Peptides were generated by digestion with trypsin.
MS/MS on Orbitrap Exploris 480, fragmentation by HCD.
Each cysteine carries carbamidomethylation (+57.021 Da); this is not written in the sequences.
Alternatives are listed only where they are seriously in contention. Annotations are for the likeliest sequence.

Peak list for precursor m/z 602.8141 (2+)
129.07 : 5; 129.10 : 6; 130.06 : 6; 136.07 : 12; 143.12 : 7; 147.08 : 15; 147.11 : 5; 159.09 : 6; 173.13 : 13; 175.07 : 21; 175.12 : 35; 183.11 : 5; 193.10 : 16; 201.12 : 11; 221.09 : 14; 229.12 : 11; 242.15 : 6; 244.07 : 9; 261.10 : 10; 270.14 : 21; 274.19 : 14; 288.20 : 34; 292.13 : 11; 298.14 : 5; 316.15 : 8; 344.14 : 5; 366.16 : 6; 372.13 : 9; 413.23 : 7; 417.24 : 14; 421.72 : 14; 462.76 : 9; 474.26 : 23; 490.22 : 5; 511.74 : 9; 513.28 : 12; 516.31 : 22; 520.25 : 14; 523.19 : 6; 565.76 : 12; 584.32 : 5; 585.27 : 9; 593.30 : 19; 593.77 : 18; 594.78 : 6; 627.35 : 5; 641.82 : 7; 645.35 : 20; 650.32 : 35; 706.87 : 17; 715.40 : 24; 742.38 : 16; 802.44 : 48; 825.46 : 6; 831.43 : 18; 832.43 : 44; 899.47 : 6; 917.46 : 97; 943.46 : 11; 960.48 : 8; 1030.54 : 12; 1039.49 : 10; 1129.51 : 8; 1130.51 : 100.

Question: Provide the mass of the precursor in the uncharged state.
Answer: From (m/z − 1.00728) × 2 we get 1203.614 Da.

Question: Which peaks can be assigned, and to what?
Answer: 147.08 [a2]; 175.07 [b2]; 175.12 [y1]; 270.14 [b3-18]; 274.19 [y2]; 474.26 [y4]; 584.32 [y5-18]; 715.40 [y6]; 802.44 [y7]; 917.46 [y8]; 1030.54 [y9]

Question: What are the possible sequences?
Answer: SSIDSLQAEVR, probability 0.99